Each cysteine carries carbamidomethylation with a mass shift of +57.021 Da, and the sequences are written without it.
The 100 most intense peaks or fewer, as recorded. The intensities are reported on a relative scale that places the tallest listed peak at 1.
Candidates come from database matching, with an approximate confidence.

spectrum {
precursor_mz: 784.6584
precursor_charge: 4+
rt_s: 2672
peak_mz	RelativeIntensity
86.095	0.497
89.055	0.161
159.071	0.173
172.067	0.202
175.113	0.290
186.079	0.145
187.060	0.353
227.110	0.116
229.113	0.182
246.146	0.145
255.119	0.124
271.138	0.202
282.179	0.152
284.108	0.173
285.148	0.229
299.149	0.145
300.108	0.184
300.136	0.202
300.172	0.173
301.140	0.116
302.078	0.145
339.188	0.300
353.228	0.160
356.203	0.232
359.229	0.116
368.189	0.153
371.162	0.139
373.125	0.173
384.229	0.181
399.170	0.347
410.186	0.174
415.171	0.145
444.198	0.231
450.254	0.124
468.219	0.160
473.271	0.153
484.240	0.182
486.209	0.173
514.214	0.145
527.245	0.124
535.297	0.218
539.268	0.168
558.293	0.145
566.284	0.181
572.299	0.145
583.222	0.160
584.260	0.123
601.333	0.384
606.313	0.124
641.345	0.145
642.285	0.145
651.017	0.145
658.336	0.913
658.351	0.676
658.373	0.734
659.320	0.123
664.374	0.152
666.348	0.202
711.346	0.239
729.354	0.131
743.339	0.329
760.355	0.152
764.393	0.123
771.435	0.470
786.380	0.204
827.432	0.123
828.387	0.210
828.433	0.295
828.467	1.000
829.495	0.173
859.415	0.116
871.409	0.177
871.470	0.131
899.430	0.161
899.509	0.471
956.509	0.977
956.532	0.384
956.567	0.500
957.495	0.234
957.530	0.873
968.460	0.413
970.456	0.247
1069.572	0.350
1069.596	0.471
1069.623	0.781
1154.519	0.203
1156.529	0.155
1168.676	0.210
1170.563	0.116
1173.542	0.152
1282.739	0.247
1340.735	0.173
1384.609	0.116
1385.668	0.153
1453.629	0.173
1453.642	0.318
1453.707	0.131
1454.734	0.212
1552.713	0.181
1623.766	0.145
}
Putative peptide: DALNASGLEPSDVDSVILGNVLGAGLGQNIAR
Probability correct: 0.90
Elemental formula: C133H223N39O48
Monoisotopic mass: 3134.6208 Da
Error: -5.2 ppm
Order not shown by the fragments: D1-E9, S11-D14, S15-G19, Q28-R32
Explained peaks: 86.095 imm(L/I), 271.138 internal GNV, 450.254 y_9 2+, 514.214 internal PSDVD, 535.297 y_11 2+, 601.333 y_5, 641.345 y_6-NH3, 658.373 y_6, 771.435 y_7, 828.467 y_8, 871.409 b_9, 899.509 y_9, 956.532 y_10, 968.460 b_10, 1069.623 y_11, 1168.676 y_12, 1282.739 y_13, 1384.609 b_14, 1453.642 b_15-H2O, 1552.713 b_16-H2O

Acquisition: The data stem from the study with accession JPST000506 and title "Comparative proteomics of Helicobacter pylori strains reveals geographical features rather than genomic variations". Experimental condition: organism: Helicobacter pylori. Protease: trypsin.